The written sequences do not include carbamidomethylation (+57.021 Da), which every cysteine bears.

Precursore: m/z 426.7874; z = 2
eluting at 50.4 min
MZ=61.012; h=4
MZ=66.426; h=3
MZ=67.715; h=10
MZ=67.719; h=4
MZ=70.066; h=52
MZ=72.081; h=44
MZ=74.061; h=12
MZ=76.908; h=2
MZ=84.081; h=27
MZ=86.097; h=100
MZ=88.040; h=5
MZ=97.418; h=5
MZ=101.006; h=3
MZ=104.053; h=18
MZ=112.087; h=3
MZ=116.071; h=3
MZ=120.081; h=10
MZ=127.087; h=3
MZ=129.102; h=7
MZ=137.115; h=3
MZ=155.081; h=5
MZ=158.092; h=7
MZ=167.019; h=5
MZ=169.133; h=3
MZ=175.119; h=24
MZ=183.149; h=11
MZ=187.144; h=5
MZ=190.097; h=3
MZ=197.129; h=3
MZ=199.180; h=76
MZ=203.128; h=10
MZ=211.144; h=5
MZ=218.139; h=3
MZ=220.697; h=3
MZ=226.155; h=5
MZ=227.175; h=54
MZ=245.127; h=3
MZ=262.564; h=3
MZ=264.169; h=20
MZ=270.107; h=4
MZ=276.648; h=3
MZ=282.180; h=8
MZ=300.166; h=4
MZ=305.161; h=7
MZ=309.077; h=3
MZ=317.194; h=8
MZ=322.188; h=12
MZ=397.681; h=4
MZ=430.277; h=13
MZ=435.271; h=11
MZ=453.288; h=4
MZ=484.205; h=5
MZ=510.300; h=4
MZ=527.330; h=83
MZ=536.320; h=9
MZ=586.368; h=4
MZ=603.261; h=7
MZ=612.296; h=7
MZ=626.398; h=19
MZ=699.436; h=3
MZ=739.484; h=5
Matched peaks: 70.066 = immonium P; 72.081 = immonium V; 86.097 = immonium L/I; 112.087 = immonium R-NH3; 158.092 = y1-NH3; 169.133 = internal VP-CO; 175.119 = y1; 183.149 = internal PL-CO; 197.129 = internal VP; 199.180 = a2; 211.144 = internal PL; 227.175 = b2; 264.169 = y5 2+; 282.180 = internal PLA; 300.166 = y3-NH3; 317.194 = y3; 430.277 = y4; 510.300 = y5-NH3; 527.330 = y5; 626.398 = y6; 739.484 = y7
Possible identities: {"LLVPLAAR": "99%"}
PTMs: none | Backbone bonds with an ion: 6 of 7 | Residues whose order the peaks leave open: none

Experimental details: Proteolysis was carried out with trypsin. The spectra come from Q Exactive, and fragmentation was by HCD.